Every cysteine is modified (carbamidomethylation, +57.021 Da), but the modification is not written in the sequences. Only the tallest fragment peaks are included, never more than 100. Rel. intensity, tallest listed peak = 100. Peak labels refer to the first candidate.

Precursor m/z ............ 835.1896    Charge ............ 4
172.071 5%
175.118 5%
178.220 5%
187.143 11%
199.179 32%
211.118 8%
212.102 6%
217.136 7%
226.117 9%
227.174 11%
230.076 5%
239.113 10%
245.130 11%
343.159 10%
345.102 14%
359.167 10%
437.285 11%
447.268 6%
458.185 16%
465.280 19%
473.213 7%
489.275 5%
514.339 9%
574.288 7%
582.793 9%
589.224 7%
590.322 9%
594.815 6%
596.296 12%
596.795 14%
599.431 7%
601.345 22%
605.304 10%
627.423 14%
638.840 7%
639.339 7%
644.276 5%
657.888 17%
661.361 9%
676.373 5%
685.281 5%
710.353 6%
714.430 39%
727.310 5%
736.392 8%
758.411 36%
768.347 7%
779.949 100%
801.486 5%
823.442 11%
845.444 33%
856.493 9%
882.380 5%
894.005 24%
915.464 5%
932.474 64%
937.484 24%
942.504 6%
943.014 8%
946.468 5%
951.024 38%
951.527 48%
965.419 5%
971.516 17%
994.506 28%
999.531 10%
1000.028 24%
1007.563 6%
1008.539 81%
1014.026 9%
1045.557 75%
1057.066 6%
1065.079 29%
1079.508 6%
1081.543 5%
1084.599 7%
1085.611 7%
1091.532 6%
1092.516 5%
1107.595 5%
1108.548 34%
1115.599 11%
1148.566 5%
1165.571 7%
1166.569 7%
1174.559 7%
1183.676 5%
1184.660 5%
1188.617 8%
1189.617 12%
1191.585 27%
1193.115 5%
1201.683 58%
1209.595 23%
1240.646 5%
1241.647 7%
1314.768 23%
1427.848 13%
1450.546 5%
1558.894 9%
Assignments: 172.071: NG internal | 175.118: y1 | 199.179: a2 | 211.118: TH-CO internal | 212.102: PN internal | 217.136: IM-CO internal | 227.174: b2 | 230.076: DN internal | 239.113: TH internal | 245.130: IM internal | 343.159: LDN internal | 345.102: DND internal | 359.167: y3-NH3 | 437.285: a4 | 447.268: b4-H2O | 458.185: LDND internal | 465.280: b4 | 473.213: PNFN internal | 489.275: y4 | 514.339: MLIK(+28.03) internal | 590.322: y5 | 596.296: b11-H2O^2 | 596.795: b11-H2O^2 isotope | 601.345: y11^2 | 605.304: b11^2 | 644.276: PNFNGN internal | 657.888: y12^2 | 661.361: y6 | 676.373: b6 | 710.353: b13-H2O^2 | 714.430: y13^2 | 758.411: y7 | 779.949: y14^2 | 823.442: b7 | 845.444: y8 | 894.005: y16^2 | 932.474: y9 | 937.484: b8 | 942.504: y17-NH3^2 | 943.014: y17-NH3^2 isotope | 951.024: y17^2 | 951.527: y17^2 isotope | 994.506: b9 | 999.531: y18-H2O^2 | 1000.028: y18-NH3^2 | 1008.539: y18^2 | 1045.557: y10 | 1065.079: y19^2 | 1108.548: b10 | 1115.599: y20^2 | 1183.676: y11-H2O | 1184.660: y11-NH3 | 1191.585: b11-H2O | 1201.683: y11 | 1209.595: b11 | 1314.768: y12 | 1427.848: y13 | 1558.894: y14
What it could be:
* IITHPNFNGNTLDNDIMLIK(+28.03)LSSPATLNSR | 90%
Error: -6.2 ppm | Explained intensity: 80% | Backbone bonds with an ion: 23 of 29 | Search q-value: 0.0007 | Protein: Trypsin (P00761) | Residues: 78-107 | Species: Sus scrofa

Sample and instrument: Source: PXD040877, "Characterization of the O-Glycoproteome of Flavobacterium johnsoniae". The sample analysed here came from Flavobacterium johnsoniae UW101. Sample details: strain: UW101; material: soluble fraction; extract: SDS-PAGE gel bands, trypsin digest. Proteolytic enzyme: trypsin. MS instrument: Orbitrap Fusion Lumos.